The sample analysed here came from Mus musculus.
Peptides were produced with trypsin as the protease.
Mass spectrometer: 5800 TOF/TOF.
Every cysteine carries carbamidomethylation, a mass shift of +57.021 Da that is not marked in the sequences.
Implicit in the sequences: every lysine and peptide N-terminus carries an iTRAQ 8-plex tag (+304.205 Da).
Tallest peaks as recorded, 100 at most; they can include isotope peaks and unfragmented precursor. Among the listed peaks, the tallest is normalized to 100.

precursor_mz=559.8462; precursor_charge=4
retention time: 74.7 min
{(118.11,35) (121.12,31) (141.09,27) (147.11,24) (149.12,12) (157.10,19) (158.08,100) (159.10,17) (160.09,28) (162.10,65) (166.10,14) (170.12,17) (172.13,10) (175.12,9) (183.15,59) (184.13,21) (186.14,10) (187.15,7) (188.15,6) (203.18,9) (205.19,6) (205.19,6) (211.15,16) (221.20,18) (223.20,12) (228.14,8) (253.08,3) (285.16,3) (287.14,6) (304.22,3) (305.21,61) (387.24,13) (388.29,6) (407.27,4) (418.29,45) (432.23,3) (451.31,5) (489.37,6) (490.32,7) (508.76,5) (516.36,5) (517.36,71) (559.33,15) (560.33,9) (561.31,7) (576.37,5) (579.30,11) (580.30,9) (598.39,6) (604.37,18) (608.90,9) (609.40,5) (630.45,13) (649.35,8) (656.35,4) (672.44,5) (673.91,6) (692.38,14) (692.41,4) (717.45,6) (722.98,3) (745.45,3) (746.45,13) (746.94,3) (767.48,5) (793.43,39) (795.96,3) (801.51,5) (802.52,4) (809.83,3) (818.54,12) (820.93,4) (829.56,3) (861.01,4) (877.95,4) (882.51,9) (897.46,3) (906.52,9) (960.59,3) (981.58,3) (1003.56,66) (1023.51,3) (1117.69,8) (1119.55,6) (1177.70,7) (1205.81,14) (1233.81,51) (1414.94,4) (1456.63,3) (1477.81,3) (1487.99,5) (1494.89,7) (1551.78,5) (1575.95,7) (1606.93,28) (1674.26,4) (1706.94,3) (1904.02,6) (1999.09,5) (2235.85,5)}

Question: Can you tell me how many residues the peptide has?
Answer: A total of 14 residues.

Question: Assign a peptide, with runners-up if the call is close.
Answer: {"LVINGKPITIFQER": "99%"}

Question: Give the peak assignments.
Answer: 517.36 [b2] | 1003.56 [y8] | 1233.81 [b6] | 418.29 [b1] | 793.43 [y6] | 118.11 [tag reporter] | 121.12 [tag reporter] | 1606.93 [y11] | 604.37 [internal NGK] | 692.38 [y5] | 1205.81 [a6] | 630.45 [b3] | 579.30 [y4] | 906.52 [y7] | 175.12 [y1] | 608.90 [b6-NH3^2+] | 287.14 [y2-NH3] | 489.37 [a2] | 801.51 [b5] | 802.52 [b5 isotope] | 432.23 [y3] | 746.94 [y10^2+] | 829.56 [b10^2+]

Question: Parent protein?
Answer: Glyceraldehyde-3-phosphate dehydrogenase (Gapdh, P16858), residues 65 to 78; the same sequence is also encoded elsewhere (other genes: 2).

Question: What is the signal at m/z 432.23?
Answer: That peak, m/z 432.23, is y3: the last 3 residues (QER), charge 1+.

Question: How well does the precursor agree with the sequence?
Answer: -0.3 ppm, based on a calculated m/z of 559.8464.

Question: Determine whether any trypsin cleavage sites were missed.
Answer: No site was missed.